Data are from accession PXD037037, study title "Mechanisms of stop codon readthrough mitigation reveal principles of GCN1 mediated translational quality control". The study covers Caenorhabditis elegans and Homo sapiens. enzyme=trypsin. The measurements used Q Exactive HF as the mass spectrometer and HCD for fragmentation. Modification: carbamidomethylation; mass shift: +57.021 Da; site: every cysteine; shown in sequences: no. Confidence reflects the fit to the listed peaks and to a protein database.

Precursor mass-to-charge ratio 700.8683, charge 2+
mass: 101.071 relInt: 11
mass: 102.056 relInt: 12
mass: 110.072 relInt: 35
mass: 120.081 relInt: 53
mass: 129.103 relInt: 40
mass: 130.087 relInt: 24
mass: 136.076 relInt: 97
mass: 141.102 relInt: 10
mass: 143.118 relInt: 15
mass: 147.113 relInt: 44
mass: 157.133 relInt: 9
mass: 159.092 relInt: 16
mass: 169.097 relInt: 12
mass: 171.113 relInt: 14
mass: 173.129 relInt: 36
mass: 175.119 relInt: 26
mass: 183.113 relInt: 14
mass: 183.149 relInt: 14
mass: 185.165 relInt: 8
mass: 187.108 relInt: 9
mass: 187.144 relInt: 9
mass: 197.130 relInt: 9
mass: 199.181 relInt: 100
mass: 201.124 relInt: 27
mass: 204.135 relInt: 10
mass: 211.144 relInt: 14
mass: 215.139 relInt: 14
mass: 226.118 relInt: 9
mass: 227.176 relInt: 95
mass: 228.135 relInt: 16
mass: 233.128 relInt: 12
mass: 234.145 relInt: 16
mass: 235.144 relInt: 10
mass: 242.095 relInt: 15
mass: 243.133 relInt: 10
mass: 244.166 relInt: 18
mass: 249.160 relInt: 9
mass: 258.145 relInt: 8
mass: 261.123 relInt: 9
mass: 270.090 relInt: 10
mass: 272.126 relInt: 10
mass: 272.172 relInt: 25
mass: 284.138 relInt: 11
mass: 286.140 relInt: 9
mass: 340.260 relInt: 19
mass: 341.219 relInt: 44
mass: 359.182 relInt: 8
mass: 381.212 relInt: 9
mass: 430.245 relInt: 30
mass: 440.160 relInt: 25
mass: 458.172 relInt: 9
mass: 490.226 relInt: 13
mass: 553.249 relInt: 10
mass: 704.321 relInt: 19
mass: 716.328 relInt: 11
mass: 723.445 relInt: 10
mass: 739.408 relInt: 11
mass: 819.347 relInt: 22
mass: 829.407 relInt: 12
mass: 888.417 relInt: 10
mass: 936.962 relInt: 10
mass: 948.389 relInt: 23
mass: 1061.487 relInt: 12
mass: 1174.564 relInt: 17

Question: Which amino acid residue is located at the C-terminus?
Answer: K (lysine).

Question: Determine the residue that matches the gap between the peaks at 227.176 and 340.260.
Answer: Observed 113.084, residue mass 113.084, matched to leucine or isoleucine (L/I).

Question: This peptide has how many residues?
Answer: The peptide has 12 residues.

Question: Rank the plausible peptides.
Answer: IILIEN(deam)GGCPWK
Confidence: 99%

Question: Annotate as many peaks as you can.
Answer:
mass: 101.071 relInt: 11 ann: ?
mass: 102.056 relInt: 12 ann: imm(E)
mass: 110.072 relInt: 35 ann: ?
mass: 120.081 relInt: 53 ann: ?
mass: 129.103 relInt: 40 ann: y1-H2O
mass: 130.087 relInt: 24 ann: y1-NH3
mass: 136.076 relInt: 97 ann: ?
mass: 141.102 relInt: 10 ann: ?
mass: 143.118 relInt: 15 ann: ?
mass: 147.113 relInt: 44 ann: y1
mass: 157.133 relInt: 9 ann: ?
mass: 159.092 relInt: 16 ann: imm(W)
mass: 169.097 relInt: 12 ann: ?
mass: 171.113 relInt: 14 ann: ?
mass: 173.129 relInt: 36 ann: ?
mass: 175.119 relInt: 26 ann: ?
mass: 183.113 relInt: 14 ann: ?
mass: 183.149 relInt: 14 ann: ?
mass: 185.165 relInt: 8 ann: ?
mass: 187.108 relInt: 9 ann: ?
mass: 187.144 relInt: 9 ann: ?
mass: 197.130 relInt: 9 ann: ?
mass: 199.181 relInt: 100 ann: a2
mass: 201.124 relInt: 27 ann: ?
mass: 204.135 relInt: 10 ann: ?
mass: 211.144 relInt: 14 ann: ?
mass: 215.139 relInt: 14 ann: ?
mass: 226.118 relInt: 9 ann: ?
mass: 227.176 relInt: 95 ann: b2
mass: 228.135 relInt: 16 ann: ?
mass: 233.128 relInt: 12 ann: ?
mass: 234.145 relInt: 16 ann: ?
mass: 235.144 relInt: 10 ann: ?
mass: 242.095 relInt: 15 ann: ?
mass: 243.133 relInt: 10 ann: ?
mass: 244.166 relInt: 18 ann: ?
mass: 249.160 relInt: 9 ann: ?
mass: 258.145 relInt: 8 ann: ?
mass: 261.123 relInt: 9 ann: ?
mass: 270.090 relInt: 10 ann: ?
mass: 272.126 relInt: 10 ann: ?
mass: 272.172 relInt: 25 ann: ?
mass: 284.138 relInt: 11 ann: ?
mass: 286.140 relInt: 9 ann: ?
mass: 340.260 relInt: 19 ann: b3
mass: 341.219 relInt: 44 ann: ?
mass: 359.182 relInt: 8 ann: ?
mass: 381.212 relInt: 9 ann: ?
mass: 430.245 relInt: 30 ann: y3
mass: 440.160 relInt: 25 ann: ?
mass: 458.172 relInt: 9 ann: ?
mass: 490.226 relInt: 13 ann: ?
mass: 553.249 relInt: 10 ann: ?
mass: 704.321 relInt: 19 ann: y6
mass: 716.328 relInt: 11 ann: ?
mass: 723.445 relInt: 10 ann: ?
mass: 739.408 relInt: 11 ann: ?
mass: 819.347 relInt: 22 ann: y7
mass: 829.407 relInt: 12 ann: ?
mass: 888.417 relInt: 10 ann: ?
mass: 936.962 relInt: 10 ann: ?
mass: 948.389 relInt: 23 ann: y8
mass: 1061.487 relInt: 12 ann: ?
mass: 1174.564 relInt: 17 ann: y10

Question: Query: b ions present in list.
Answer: b2 and b3.

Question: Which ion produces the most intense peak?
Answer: Peak m/z 199.181 -> a2: the first 2 residues (II), charge 1+, minus CO.

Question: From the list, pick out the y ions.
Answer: y1, y3, y6, y7, y8 and y10.